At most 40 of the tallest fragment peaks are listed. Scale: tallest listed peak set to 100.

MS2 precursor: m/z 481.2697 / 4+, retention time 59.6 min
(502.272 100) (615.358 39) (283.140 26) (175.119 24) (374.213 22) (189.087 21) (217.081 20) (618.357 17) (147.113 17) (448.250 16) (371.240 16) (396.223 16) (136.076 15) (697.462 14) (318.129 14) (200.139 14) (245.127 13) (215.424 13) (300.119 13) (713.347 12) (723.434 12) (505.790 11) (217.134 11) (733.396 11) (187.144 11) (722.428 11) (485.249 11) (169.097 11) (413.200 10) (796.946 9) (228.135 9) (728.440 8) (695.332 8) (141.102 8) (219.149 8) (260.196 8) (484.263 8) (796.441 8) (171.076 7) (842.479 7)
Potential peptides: {"MAKPFVEEGVHPQVIIK": 0.90}
Molecular formula: C89H144N22O23S; Error: +0.1 ppm; Bonds covered: 5 of 16; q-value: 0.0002; Observed mass: 1921.050 Da
Identified fragments: 147.11 (y1) | 187.14 (y3++) | 260.20 (y2) | 697.46 (y6) | 796.44 (y14++) | 796.95 (y14++ 13C)

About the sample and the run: Protein digestion was performed with trypsin. The mass spectrometer used was Q Exactive HF-X, with HCD as the fragmentation method.